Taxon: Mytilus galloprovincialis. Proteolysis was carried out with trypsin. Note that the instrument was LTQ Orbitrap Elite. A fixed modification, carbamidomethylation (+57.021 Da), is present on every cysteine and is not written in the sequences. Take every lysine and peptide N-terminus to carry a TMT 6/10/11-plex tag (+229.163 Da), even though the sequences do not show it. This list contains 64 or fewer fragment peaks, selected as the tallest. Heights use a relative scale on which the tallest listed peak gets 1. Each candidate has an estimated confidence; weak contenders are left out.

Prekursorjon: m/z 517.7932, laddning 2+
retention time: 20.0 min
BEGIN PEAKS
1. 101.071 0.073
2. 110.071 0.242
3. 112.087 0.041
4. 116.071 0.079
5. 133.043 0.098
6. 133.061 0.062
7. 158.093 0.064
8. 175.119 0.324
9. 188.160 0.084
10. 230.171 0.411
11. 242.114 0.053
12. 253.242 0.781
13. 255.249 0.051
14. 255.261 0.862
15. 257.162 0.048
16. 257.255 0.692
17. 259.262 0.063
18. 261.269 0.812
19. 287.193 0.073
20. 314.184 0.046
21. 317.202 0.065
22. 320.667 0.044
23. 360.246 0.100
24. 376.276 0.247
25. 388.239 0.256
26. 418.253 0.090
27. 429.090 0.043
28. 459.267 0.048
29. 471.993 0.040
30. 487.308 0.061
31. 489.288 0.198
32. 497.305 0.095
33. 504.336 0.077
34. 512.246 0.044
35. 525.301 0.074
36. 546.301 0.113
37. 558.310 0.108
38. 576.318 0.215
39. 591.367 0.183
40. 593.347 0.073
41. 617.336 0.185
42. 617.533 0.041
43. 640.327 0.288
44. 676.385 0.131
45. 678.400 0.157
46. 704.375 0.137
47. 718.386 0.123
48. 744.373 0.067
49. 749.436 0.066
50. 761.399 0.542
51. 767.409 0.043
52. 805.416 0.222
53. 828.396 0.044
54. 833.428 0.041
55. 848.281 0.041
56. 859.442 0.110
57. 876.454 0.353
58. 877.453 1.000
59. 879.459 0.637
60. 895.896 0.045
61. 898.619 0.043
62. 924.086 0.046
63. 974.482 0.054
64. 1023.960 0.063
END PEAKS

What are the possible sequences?
STASQGVR (prob. 99%)

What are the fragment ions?
m/z 101.071: imm Q
m/z 112.087: imm R-NH3
m/z 158.093: y1-NH3
m/z 175.119: y1
m/z 230.171: whole tag
m/z 257.162: y2-NH3
m/z 314.184: y3-NH3
m/z 317.202: b1
m/z 418.253: b2
m/z 459.267: y4
m/z 489.288: b3
m/z 546.301: y5
m/z 558.310: b4-H2O
m/z 576.318: b4
m/z 617.336: y6
m/z 676.385: a5
m/z 704.375: b5
m/z 718.386: y7
m/z 744.373: b6-NH3
m/z 761.399: b6

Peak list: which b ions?
b1, b2, b3, b4, b5 and b6.

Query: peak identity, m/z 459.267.
It is y4 at m/z 459.267: the last 4 residues (QGVR), charge 1+.

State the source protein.
NADH dehydrogenase [ubiquinone] 1 alpha subcomplex subunit 2 (MGAL_10B011234, A0A8B6D4K7), residues 24 to 31.